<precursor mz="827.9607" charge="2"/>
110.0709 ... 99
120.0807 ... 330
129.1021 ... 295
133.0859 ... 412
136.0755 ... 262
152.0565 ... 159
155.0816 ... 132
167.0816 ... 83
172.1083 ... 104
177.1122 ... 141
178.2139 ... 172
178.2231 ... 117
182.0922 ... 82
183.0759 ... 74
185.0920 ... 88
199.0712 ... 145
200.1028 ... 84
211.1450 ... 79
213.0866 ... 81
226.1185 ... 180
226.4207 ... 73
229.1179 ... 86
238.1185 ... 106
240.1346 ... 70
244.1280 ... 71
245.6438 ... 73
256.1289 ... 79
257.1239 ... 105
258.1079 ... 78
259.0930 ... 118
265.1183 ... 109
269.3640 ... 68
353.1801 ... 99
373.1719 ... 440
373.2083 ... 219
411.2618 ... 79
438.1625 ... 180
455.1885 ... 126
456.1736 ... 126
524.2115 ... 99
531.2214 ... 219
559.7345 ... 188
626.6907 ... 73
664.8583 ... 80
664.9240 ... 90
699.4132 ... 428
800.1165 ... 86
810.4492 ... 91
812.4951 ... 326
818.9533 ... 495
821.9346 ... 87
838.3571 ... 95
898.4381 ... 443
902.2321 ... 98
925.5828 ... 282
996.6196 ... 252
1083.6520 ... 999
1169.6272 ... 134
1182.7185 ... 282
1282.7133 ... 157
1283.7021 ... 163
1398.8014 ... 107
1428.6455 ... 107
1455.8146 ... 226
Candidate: QAGSEVSALLGRIPSAV - almost certain, 99%
Modified residues: none | Chemical formula: C71H123N21O24 | Bonds covered: 10 of 16 | Protein's organism: Homo sapiens
Annotation: y11 1083.6520, precursor-H2O^2 818.9533, int. GSEV 373.1719, y7 699.4132, y8 812.4951, y9 925.5828, y12 1182.7185, y10 996.6196, y15 1455.8146, y4 373.2083, b13 1282.7133, b12 1169.6272, b5-NH3 456.1736, b5-H2O 455.1885, y14 1398.8014, int. PSA-H2O 238.1185, b3 257.1239, a2 172.1083, int. PS 185.0920, int. EV 229.1179, b2 200.1028, int. PS-H2O 167.0816, b2-H2O 182.0922, int. IP 211.1450, int. PSA 256.1289, b2-NH3 183.0759

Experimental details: Species sampled: Homo sapiens. Recorded for this sample: extract: HLA-I bound peptides (immunoprecipitation). A protease was not used on the sample before the peptides were measured. The fragmentation method was HCD, and the measurements were made on Orbitrap Fusion Lumos.